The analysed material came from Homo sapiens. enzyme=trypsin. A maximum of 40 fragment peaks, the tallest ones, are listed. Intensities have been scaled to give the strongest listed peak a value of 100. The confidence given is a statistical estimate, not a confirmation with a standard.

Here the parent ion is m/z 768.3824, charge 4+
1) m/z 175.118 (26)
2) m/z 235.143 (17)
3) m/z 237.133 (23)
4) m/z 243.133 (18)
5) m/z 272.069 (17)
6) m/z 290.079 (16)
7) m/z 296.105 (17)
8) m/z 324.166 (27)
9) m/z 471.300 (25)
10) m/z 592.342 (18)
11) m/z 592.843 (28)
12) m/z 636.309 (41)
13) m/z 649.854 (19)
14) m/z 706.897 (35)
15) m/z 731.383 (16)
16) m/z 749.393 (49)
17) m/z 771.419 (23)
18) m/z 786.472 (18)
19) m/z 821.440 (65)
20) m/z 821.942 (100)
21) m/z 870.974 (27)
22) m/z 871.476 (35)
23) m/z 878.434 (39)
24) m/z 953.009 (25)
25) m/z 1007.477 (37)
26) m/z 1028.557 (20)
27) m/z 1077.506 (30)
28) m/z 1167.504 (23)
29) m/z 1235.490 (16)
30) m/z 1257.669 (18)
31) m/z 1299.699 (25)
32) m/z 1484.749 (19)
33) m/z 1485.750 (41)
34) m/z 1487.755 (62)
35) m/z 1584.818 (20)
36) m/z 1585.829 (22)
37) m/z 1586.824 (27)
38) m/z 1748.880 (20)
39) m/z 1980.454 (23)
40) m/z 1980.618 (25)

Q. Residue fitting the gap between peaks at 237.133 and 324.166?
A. That is a gap of 87.033, so it matches serine (S) (residue mass 87.032).

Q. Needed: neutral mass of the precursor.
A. 3069.500 Da, where the mass equals 4 times (m/z − 1.00728).

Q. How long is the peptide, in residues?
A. 24 amino acid residues.

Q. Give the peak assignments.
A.
175.118  y1
237.133  b2
324.166  b3
592.342  y7(2+)
636.309  b7
649.854  y8(2+)
731.383  b8-H2O
749.393  b8
821.440  y11(2+)
821.942  y11(2+)+i
870.974  y12(2+)
871.476  y12(2+)+i
878.434  b9
1007.477  b10
1167.504  b11

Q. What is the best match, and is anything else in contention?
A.
- VHSPSGALEEC[+57.0215]YVTEIDQDK[+304.2071]YAVR | firm, 99%

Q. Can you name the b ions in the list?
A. b2, b3, b7, b8, b9, b10 and b11.

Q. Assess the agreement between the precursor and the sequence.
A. By calculation the m/z is 768.3832, which means an error of -1.1 ppm.

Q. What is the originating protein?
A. Filamin-A (FLNA, P21333), residues 2368 to 2391.